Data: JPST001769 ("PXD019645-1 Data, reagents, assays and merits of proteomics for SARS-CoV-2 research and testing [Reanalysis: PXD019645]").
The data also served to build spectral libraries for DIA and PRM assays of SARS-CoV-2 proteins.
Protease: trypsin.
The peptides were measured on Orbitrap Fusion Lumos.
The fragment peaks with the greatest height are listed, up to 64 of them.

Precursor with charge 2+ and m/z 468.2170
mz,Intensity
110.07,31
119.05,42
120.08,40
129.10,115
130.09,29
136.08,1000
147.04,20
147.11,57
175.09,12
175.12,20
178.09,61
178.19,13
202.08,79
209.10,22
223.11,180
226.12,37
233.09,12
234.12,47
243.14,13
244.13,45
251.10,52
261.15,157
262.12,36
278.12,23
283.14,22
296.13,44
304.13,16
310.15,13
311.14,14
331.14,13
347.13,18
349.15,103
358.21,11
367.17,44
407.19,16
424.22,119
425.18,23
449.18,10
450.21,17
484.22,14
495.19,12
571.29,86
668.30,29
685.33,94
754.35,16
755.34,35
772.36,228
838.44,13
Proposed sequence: YSNFYNK
Posterior probability: 99%
Modifications: none; Formula: C44H58N10O13; Theoretical neutral mass: 934.4185 Da; Matched intensity: 84%; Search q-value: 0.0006; Stretches of unproven order: none
Peak labels: 120.08 imm(F) | 129.10 y1-H2O+ | 130.09 y1-NH3+ | 136.08 imm(Y) | 147.11 y1+ | 202.08 int. SN | 223.11 a2+ | 233.09 b2-H2O+ | 234.12 int. NF-CO | 243.14 y2-H2O+ | 244.13 y2-NH3+ | 251.10 b2+ | 261.15 y2+ | 262.12 int. NF | 283.14 int. FY-CO | 311.14 int. FY | 331.14 int. SNF-H2O | 347.13 b3-H2O+ | 349.15 int. SNF | 407.19 y3-NH3+ | 424.22 y3+ | 425.18 int. NFY | 495.19 b4-NH3+ | 571.29 y4+ | 668.30 y5-NH3+ | 685.33 y5+ | 754.35 y6-H2O+ | 772.36 y6+